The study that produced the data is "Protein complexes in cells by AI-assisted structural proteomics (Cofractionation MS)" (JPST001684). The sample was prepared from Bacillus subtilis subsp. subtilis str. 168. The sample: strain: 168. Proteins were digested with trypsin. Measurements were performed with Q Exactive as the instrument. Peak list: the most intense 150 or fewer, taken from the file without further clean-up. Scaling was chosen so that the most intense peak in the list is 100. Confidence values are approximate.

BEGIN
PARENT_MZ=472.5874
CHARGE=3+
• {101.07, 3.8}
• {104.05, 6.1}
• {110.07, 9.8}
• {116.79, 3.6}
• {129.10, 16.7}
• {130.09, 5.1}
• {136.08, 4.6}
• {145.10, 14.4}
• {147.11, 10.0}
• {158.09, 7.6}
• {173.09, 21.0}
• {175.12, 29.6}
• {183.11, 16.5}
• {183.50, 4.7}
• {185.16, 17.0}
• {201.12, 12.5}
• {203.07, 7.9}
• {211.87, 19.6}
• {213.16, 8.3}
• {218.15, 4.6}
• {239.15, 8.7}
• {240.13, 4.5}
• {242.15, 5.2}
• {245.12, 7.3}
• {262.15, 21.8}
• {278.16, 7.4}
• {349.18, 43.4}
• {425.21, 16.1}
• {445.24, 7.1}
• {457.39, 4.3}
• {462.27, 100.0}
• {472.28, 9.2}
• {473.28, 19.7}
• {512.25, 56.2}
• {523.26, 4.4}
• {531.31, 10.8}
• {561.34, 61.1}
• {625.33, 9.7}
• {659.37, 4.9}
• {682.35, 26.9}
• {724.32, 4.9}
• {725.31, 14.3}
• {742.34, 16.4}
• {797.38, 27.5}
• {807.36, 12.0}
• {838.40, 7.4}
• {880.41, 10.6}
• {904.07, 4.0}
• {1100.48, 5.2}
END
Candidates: {"QKGPESDIVLSSR": "high, 99%"}
Mods: none | Error: -0.9 ppm | Matched intensity: 54% | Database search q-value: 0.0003 | From protein: Protein-arginine kinase (mcsB, P37570) | Stretches of unproven order: Q1-D7
Peak annotations: y4 462.27, y5 561.34, y3 349.18, y1 175.12, y2 262.15, int(IV-28) 185.16, int(LS-18) 183.11, b7 742.34, b7-17 725.31, int(LS) 201.12, b2-18 239.15, int(IV) 213.16, int(SD) 203.07, y1-17 158.09, b8-17 838.40, y2-17 245.12, y4-17 445.24, b7-18 724.32, b2-17 240.13, b5-17 523.26, a1 101.07